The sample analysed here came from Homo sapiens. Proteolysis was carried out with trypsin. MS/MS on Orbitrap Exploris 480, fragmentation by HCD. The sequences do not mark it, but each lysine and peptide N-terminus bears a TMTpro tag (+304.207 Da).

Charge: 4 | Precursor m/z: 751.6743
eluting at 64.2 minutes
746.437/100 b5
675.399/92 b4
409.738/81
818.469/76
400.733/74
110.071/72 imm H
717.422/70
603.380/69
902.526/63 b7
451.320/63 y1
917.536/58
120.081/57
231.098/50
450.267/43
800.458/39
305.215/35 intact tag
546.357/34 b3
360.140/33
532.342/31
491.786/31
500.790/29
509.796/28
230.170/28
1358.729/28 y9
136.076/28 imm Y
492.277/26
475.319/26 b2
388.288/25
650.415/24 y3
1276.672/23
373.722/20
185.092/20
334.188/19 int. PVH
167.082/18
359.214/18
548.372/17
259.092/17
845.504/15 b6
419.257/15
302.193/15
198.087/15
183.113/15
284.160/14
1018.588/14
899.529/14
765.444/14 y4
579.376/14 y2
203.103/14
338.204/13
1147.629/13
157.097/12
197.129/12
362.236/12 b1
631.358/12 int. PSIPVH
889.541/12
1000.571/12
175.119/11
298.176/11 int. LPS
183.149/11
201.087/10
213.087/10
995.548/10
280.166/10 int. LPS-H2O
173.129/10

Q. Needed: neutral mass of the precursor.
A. 3002.668 Da, i.e. (m/z − 1.00728) × 4.

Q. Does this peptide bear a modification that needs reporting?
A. Modifications to report: none.

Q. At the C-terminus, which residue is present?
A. Residue: lysine (K).

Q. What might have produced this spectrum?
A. GIAEAVGLPSIPVHPIGYYDAQK
Posterior probability: 99%
Other candidates: none found

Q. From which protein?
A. Glutamate carboxypeptidase 2 (FOLH1, Q04609), residues 282 to 304.

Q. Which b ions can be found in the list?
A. b1, b2, b3, b4, b5, b6 and b7.

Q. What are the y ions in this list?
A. y1, y2, y3, y4 and y9.

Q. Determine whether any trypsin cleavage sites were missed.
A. None.